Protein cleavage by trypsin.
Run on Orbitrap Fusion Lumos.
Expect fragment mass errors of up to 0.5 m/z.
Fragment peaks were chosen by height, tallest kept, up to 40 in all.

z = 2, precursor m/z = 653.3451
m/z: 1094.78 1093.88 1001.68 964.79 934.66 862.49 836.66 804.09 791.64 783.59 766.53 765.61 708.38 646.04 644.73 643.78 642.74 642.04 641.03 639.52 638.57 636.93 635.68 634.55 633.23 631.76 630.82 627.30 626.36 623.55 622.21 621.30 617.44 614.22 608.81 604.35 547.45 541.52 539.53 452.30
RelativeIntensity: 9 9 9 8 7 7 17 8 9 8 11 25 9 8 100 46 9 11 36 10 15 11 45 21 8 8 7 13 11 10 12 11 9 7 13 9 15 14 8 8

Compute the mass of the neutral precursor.
1304.676 Da, obtained as 2 × (m/z − 1.00728).

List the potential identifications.
LVEQAGGQAFTGK
Est. probability: 0.99

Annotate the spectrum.
y8: 765.61
y10: 964.79
y11++: 547.45
b5: 541.52
b8: 783.59
b10: 1001.68
b7-NH3: 638.57
y4 or b4-H2O: 452.30
y9 or b9-H2O: 836.66
precursor-H2O++: 644.73

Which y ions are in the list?
y8, y10 and y11.

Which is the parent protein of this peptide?
Fructose-1,6-bisphosphatase, cytosolic (SELMODRAFT_232133, D8RRD1), residues 290 to 302 (not unique: other genes encoding it, 4).

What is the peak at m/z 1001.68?
The peak at m/z 1001.68 is assigned to b10, which represents the first 10 residues (LVEQAGGQAF), charge 1+.

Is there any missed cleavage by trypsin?
There are none.